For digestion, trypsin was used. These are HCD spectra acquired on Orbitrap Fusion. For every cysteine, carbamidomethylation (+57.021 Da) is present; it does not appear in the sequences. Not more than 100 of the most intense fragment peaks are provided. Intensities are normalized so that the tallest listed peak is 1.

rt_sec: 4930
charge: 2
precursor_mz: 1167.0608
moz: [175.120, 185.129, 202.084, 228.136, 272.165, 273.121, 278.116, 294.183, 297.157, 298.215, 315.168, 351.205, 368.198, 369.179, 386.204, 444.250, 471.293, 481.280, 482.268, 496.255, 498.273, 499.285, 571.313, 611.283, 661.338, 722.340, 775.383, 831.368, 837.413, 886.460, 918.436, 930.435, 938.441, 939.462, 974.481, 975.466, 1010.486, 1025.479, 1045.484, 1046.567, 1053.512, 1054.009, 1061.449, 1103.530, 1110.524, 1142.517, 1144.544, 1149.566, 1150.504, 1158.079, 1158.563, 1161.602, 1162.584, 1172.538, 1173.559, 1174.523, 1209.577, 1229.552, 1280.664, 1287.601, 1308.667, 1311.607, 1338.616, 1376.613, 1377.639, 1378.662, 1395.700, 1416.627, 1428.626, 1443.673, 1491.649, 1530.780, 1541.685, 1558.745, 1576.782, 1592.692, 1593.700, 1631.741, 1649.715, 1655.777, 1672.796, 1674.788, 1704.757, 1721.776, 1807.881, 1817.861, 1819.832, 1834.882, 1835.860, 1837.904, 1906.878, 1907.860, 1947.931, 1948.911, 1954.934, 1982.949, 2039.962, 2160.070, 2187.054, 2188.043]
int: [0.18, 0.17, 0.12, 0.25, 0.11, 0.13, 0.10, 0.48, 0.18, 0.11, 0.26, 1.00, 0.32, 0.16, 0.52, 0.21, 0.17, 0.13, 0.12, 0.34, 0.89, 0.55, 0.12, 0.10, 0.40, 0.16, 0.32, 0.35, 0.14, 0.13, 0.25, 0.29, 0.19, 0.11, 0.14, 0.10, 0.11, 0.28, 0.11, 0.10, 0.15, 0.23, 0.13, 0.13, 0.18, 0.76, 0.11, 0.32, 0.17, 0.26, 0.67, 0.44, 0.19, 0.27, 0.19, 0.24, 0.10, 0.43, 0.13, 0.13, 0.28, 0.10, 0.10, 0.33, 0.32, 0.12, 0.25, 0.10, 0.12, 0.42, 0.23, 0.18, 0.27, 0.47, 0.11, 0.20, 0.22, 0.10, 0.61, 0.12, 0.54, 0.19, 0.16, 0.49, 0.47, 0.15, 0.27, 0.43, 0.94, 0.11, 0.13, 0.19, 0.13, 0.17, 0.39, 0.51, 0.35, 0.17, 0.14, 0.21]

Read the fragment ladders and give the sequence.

The 2+ precursor ion, m/z 1167.0608, has neutral mass 2332.107 Da.

The y series is read from the C-terminus and starts from water plus a proton (19.018):
y2 294.183: +275.165 = a gap (could be F + K, in either order)
y3 351.205: +57.022 = G
y4 498.273: +147.068 = F
y5 661.338: +163.065 = Y
y6 775.383: +114.045 = N
y7 938.441: +163.058 = Y
y8 1025.479: +87.038 = S
y9 1172.538: +147.059 = F
y11 1443.673: +271.135 = a gap (could be D + R, in either order)
y13 1721.776: +278.103 = a gap (could be D + Y, or F + M, in either order)
y15 1947.931: +226.155 = a gap consistent with L/I + L/I
Interval from the last y ion to the full peptide (MH+): 385.18 = a stretch that the mass alone does not identify

Reading the b ions from the N-terminus, with a proton (1.007) as the start:
b2 228.136: +227.129 = a gap (could be A + R, or L/I + N, or Q + V, in either order)
b3 315.168: +87.032 = S
b4 386.204: +71.036 = A
b5 499.285: +113.081 = L/I
b? 1046.567: +547.282 = a stretch that the mass alone does not identify
b? 1161.602: +115.035 = D
b? 1308.667: +147.065 = F
b? 1395.700: +87.033 = S
b? 1558.745: +163.045 = Y
b? 1672.796: +114.051 = N
b? 1835.860: +163.064 = Y
b? 2039.962: +204.102 = a gap (could be F + G, in either order)
Remaining mass between the last b ion and MH+ - H2O: 275.14 = a gap (could be F + Q, or K + M(+15.99), in either order)

From b 499.285, y 1721.776 and the neutral mass: 113.06 = L/I
From b 1046.567, y 1443.673 and the neutral mass: 156.12 = R

Putting the steps together: [227.129 Da]SALL[278.103 Da]RDFSYNYFG[275.165 Da]. This is not a full sequence. Each L may be isoleucine.

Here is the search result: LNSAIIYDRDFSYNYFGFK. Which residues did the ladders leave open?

The gap of 227.129 is LN, calculated 227.127.
The gap of 278.103 is YD, calculated 278.090.
The gap of 275.165 is FK, calculated 275.163.
The whole peptide comes to 2332.116 Da, against 2332.107 measured.

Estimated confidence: fairly confident, 90%
Fragment annotation: int AI at 185.13 | int NS at 202.08 | b2+ at 228.14 | int NSA at 273.12 | int YN at 278.12 | y2+ at 294.18 | b3-H2O+ at 297.16 | int AII at 298.22 | b3+ at 315.17 | y3+ at 351.21 | b4-H2O+ at 368.20 | b4-NH3+ at 369.18 | b4+ at 386.20 | a5+ at 471.29 | b5-H2O+ at 481.28 | b5-NH3+ at 482.27 | y4+ at 498.27 | b5+ at 499.29 | y5+ at 661.34 | y11++ at 722.34 | y6+ at 775.38 | b15++ at 918.44 | y7+ at 938.44 | y15++ at 974.48 | y8+ at 1025.48 | b9+ at 1046.57 | y17++ at 1053.51 | y17++ 13C at 1054.01 | y18++ at 1110.52 | p-H2O++ at 1158.08 | p-NH3++ at 1158.56 | b10+ at 1161.60 | y9+ at 1172.54 | a11+ at 1280.66 | b11+ at 1308.67 | b12-NH3+ at 1378.66 | b12+ at 1395.70 | y11+ at 1443.67 | y12-NH3+ at 1541.69 | b13+ at 1558.75 | b14-NH3+ at 1655.78 | b14+ at 1672.80 | y13-NH3+ at 1704.76 | y13+ at 1721.78 | a15+ at 1807.88 | b15-H2O+ at 1817.86 | b15+ at 1835.86 | y15+ at 1947.93 | a16+ at 1954.93 | b16+ at 1982.95 | b17+ at 2039.96 | b18+ at 2187.05 | b18+ 13C at 2188.04